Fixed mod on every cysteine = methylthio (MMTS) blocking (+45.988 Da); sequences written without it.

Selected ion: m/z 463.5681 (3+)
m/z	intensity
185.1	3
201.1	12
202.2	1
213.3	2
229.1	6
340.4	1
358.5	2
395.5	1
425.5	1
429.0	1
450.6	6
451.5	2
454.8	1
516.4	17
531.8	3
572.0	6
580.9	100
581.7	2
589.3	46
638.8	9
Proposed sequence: DIEIELDEEKR
Confidence: strong
Runners-up: nothing close
Precursor error: -0.4 ppm; Matched intensity: 64%; Bonds covered: 2 of 10; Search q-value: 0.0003; From protein: Myosin tail domain-containing protein (BEMITA_LOCUS10627, A0A9P0ADE7); Order not shown by the fragments: D1-I2, I4-R11
What each peak is:
y8²⁺: 516.4
y9²⁺ +E: 580.9
b2 +DI: 229.1
y9-H2O²⁺: 572.0
a2: 201.1

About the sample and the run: Sample: Bemisia tabaci. Recorded for this sample: material: whole adult insects; medium: cotton seedlings. The peptides result from digestion with trypsin. What were the spectra measured on? LTQ Orbitrap Velos. Fragment m/z values are accurate only to about 0.5.